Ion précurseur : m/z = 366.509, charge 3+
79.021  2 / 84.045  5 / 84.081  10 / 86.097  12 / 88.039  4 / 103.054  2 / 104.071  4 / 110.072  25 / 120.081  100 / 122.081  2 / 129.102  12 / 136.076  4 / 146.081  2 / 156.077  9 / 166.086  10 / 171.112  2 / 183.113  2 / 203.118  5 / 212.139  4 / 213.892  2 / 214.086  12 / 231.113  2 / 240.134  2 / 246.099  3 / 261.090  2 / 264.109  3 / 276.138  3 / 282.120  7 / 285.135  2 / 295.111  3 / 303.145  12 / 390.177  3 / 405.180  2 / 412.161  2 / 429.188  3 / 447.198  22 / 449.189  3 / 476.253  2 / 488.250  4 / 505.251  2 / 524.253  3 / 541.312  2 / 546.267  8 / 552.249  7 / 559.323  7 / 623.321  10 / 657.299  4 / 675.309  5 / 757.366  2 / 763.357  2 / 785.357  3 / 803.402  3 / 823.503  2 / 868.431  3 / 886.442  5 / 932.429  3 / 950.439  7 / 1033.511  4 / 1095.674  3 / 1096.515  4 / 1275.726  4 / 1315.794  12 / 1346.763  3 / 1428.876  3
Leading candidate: FM[+15.9949]KEVGSHF - 0.99
Modified residues: oxidation on M2
Calculated mass: 1096.5012 Da
From protein: Sterol O-acyltransferase 1 (SOAT1, P35610)
Location: 65-73
Annotation:
imm. E-H2O: 84.045
imm. K-NH3: 84.081
imm. H: 110.072
imm. F: 120.081
y(1): 166.086
b(2)-CH4SO: 231.113
internal GSH-H2O: 264.109
internal M[+15.9949]K: 276.138
internal GSH: 282.120
y(2)-H2O: 285.135
b(2): 295.111
y(2): 303.145
y(3): 390.177
internal M[+15.9949]KE: 405.180
y(4)-H2O: 429.188
y(4): 447.198
b(4)-CH4SO: 488.250
a(4): 524.253
y(5): 546.267
b(4): 552.249
y(6)-H2O: 657.299
y(6): 675.309
y(7): 803.402
b(8)-CH4SO: 868.431
y(8)-CH4SO: 886.442
b(8): 932.429
y(8): 950.439

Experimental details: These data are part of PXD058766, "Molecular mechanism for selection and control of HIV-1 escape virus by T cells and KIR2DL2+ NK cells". Species in the dataset: Homo sapiens and Human immunodeficiency virus 1. The sample: strain: CD4.221-C*12:02; material: B lymphoblastoid cells; treatment: HIV-1 NL4-3 PolV472A infection; genotype: virus Pol V472A mutant; time: 3 days post infection; extract: HLA class I peptides (W6/32 immunoprecipitation); fraction: even fraction pool. Data were acquired on peptides that had not been treated with a protease. Instrument | Q Exactive HF.